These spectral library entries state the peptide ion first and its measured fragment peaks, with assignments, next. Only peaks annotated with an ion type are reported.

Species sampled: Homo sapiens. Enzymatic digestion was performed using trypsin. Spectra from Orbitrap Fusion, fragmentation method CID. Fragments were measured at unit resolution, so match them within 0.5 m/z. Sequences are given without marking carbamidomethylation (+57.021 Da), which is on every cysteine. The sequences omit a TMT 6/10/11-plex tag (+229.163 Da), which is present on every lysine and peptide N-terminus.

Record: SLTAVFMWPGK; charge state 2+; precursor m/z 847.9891
376.23|142 <y1>, 430.33|85 <b2>, 433.30|44 <y2>
530.38|999 <y3>, 602.44|326 <b4>, 603.41|94 <b4 iso1>
699.49|41 <y4-NH3>, 701.50|562 <b5>, 702.52|147 <b5 iso1>
716.54|317 <y4>, 717.50|112 <y4 iso1>, 820.46|129 <a6>
839.26|149 <p-H2O++>, 979.58|409 <b7>, 980.58|234 <b7 iso1>
994.60|355 <y6>, 995.57|196 <y6 iso1>, 1093.61|155 <y7>
1094.64|61 <y7 iso1>, 1137.66|55 <a8>, 1164.66|65 <y8>
1165.66|356 <b8>, 1166.62|184 <b8 iso1>, 1265.76|55 <y9>
1319.60|59 <b10>
Chance of being right: 99%

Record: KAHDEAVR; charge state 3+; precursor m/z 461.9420
175.08|462 <y1>, 345.17|259 <y3>, 474.23|763 <y4>
475.33|252 <y4 iso1>, 520.21|275 <b5++>, 555.92|946 <b6++>
589.37|156 <y5>, 605.47|999 <b7++>
Chance of being right: 99%

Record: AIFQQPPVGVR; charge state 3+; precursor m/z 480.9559
175.07|32 <y1>, 312.76|860 <y6++>, 331.31|48 <y3>
345.31|623 <b4++>, 409.30|698 <b5++>, 414.34|175 <b2>
440.91|58 <y8++>, 527.31|107 <y5>, 528.37|31 <y5 iso1>
561.41|259 <b3>, 562.44|93 <b3 iso1>, 624.40|999 <y6>
625.35|285 <y6 iso1>, 689.43|121 <b4>, 690.43|35 <b4 iso1>
752.49|117 <y7>, 817.49|254 <b5>, 818.51|87 <b5 iso1>
Chance of being right: 99%